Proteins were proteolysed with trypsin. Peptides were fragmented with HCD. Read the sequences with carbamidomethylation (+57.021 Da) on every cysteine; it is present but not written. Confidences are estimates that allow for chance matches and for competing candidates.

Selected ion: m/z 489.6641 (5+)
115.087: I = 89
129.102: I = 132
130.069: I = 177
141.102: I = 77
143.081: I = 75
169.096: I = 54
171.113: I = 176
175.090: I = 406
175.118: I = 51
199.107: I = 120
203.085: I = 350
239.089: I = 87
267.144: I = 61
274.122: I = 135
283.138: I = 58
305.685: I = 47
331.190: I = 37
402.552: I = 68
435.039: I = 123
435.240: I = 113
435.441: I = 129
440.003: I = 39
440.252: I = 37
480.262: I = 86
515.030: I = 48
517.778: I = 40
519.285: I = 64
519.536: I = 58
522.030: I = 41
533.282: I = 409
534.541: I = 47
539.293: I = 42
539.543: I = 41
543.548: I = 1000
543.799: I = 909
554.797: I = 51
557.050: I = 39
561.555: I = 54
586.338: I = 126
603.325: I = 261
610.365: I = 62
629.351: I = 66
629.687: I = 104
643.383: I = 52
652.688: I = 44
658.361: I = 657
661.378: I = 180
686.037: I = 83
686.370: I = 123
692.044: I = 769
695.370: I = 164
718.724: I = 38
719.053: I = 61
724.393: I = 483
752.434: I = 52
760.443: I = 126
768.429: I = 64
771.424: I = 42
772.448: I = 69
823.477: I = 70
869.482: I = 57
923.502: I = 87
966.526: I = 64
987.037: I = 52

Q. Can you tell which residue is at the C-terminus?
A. Arginine, R.

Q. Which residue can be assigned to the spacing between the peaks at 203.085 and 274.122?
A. The distance between the peaks is 71.037, which fits the residue mass of alanine (A), 71.037.

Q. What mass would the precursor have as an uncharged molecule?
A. It comes to 2443.284 Da, via (m/z − 1.00728) × 5.

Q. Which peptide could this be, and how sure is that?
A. MAAPTSEGRPLKPGQYVKPNFR
Match probability: 99%

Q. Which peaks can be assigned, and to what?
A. internal AA-CO (115.087), internal AP-CO (141.102), internal AA (143.081), internal AP (169.096), internal PT-CO (171.113), a2 (175.090), y1 (175.118), internal PT (199.107), b2 (203.085), y4 2+ (267.144), b3 (274.122), internal PGQ (283.138), y5 2+ (331.190), y10 3+ (402.552), y19 5+ (435.039), y19 5+ M+1 (435.240), y19 5+ M+2 (435.441), y8-NH3 2+ (517.778), y4 (533.282), y9 2+ (554.797), y15 3+ (586.338), y10 2+ (603.325), y16 3+ (629.351), y16 3+ M+1 (629.687), y17 3+ (658.361), y5 (661.378), y18 3+ (692.044), y19 3+ (724.393), y6 (760.443), y7 (923.502), y17 2+ (987.037)